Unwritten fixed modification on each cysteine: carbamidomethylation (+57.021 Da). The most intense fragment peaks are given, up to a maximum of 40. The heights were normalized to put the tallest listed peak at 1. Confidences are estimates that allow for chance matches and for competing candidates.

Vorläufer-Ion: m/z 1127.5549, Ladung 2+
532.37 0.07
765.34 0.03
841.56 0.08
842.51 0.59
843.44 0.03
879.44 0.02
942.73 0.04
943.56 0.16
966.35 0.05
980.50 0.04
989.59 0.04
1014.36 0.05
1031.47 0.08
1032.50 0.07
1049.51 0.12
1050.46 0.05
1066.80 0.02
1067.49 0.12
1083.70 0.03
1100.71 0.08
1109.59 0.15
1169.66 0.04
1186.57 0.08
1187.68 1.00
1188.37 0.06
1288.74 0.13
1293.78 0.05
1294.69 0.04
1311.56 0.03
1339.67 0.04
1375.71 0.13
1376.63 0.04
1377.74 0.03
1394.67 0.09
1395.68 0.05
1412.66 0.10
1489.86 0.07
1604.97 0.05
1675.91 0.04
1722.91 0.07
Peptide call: YISSQADNSTPFTPNVSLFR[+10.0083] (firm, 99%)
Modified residues: a heavy SILAC label on R20 | Elemental formula: C94[13C]6H150N22[15N]4O33 | Share of listed intensity explained: 75% | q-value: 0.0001 | Protein match: Aminotransferase, class V (NWMN_1616, A0A0H3K8Z8) | Organism: Staphylococcus aureus | Precursor neutral mass: 2253.095 Da | Order taken from the database: Y1-I2, S3-Q5, P11-F12, P14-V16, S17-R20
Fragment assignments: y4 at 532.37, y7 at 842.51, y8 at 943.56, y10 at 1187.68, y11 at 1288.74, y12 at 1375.71, y13 at 1489.86, y14 at 1604.97, y15 at 1675.91, y18++ at 989.59, b7 at 765.34, b8 at 879.44, b9 at 966.35, b10 at 1067.49, b12 at 1311.56, b13 at 1412.66, b16 at 1722.91, y10-H2O at 1169.66, y18-H2O++ at 980.50, b10-H2O at 1049.51, b13-H2O at 1394.67, y7 13C at 843.44, y12 13C at 1376.63

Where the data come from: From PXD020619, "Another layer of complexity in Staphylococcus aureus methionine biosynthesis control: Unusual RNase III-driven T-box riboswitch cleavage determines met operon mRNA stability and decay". The sample is from Staphylococcus aureus subsp. aureus str. Newman. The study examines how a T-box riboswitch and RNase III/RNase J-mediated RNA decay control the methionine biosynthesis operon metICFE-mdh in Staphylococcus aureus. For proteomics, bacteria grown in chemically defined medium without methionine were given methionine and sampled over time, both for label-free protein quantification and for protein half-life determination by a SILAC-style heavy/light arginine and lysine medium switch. The sample was digested using trypsin. Which fragmentation method? CID. Expect fragment mass errors of up to 0.5 m/z.